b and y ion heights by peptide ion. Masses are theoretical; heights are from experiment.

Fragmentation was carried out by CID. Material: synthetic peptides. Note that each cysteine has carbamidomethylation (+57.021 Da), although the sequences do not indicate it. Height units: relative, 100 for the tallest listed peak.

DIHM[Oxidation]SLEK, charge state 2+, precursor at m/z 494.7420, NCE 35
-----
147.113, 3% "y1+"
229.118, 3% "b2+"
238.639, 1% "y4++"
257.110, 1% "b4++"
276.155, 2% "y2+"
312.157, 1% "y5++"
357.168, 1% "b6++"
366.177, 10% "b3+"
380.687, 100% "y6++"
389.239, 1% "y3+"
437.229, 35% "y7++"
476.271, 10% "y4+"
513.213, 4% "b4+"
600.245, 1% "b5+"
623.307, 20% "y5+"
713.329, 3% "b6+"
760.366, 21% "y6+"
842.371, 13% "b7+"
873.450, 1% "y7+"
-----

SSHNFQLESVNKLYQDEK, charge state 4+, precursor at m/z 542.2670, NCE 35
-----
175.071, 1% "b2+"
260.124, 2% "y4++"
276.155, 9% "y2+"
287.124, 2% "b5++"
308.499, 1% "y7+++"
312.130, 1% "b3+"
341.656, 1% "y5++"
346.514, 1% "y8+++"
351.154, 13% "b6++"
379.536, 1% "y9+++"
398.198, 7% "y6++"
407.696, 16% "b7++"
408.547, 11% "y10+++"
426.173, 2% "b4+"
451.561, 3% "y11+++"
457.893, 6% "b12+++"
462.245, 3% "y7++"
472.217, 26% "b8++"
489.256, 13% "y12+++"
495.588, 4% "b13+++"
515.733, 6% "b9++"
519.241, 14% "y4+"
519.267, 14% "y8++"
531.942, 2% "y13+++"
549.942, 1% "b14+++"
565.267, 2% "b10++"
568.801, 10% "y9++"
573.242, 5% "b5+"
580.965, 4% "y14+++"
592.629, 2% "b15+++"
612.317, 66% "y10++"
618.979, 3% "y15+++"
622.289, 2% "b11++"
630.971, 8% "b16+++"
664.666, 3% "y16+++"
676.838, 100% "y11++"
682.304, 9% "y5+"
686.336, 7% "b12++"
693.676, 2% "y17+++"
701.300, 15% "b6+"
733.380, 87% "y12++"
742.878, 9% "b13++"
795.388, 2% "y6+"
797.410, 3% "y13++"
814.384, 7% "b7+"
824.410, 5% "b14++"
888.439, 1% "b15++"
923.483, 1% "y7+"
943.427, 1% "b8+"
996.495, 1% "y16++"
1030.459, 1% "b9+"
1037.526, 1% "y8+"
1129.527, 1% "b10+"
1136.595, 1% "y9+"
1243.570, 1% "b11+"
-----

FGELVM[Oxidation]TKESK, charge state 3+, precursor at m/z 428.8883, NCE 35
-----
147.113, 2% "y1+"
182.097, 1% "y3++"
205.097, 18% "b2+"
234.145, 17% "y2+"
334.140, 10% "b3+"
363.187, 4% "y3+"
370.186, 8% "y6++"
419.721, 52% "y7++"
447.224, 8% "b4+"
461.739, 2% "b8++"
476.263, 42% "y8++"
491.282, 1% "y4+"
526.260, 11% "b9++"
540.784, 72% "y9++"
546.292, 4% "b5+"
569.295, 100% "y10++"
569.776, 100% "b10++"
592.330, 3% "y5+"
693.328, 1% "b6+"
739.365, 1% "y6+"
794.375, 1% "b7+"
838.434, 1% "y7+"
922.470, 1% "b8+"
-----